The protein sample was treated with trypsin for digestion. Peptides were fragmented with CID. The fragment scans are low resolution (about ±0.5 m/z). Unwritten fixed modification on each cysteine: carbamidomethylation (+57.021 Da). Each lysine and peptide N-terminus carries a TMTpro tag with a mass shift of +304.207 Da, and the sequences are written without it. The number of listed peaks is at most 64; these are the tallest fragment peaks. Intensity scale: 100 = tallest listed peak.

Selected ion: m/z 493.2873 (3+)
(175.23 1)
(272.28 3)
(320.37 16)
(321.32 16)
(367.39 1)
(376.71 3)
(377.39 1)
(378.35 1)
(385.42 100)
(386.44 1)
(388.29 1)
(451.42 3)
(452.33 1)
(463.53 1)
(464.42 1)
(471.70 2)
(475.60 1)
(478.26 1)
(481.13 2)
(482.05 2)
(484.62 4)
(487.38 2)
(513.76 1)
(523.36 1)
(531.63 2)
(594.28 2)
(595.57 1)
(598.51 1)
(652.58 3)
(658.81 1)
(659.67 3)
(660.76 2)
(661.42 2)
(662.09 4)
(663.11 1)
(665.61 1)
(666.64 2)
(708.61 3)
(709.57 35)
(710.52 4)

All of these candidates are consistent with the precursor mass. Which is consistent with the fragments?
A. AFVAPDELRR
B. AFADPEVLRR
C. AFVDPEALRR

Choose B, AFADPEVLRR.

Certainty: confident, 98%
Annotated peaks: 385.42 [y6++], 709.57 [b4], 710.52 [b4 isotope], 652.58 [b9++], 272.28 [y4++]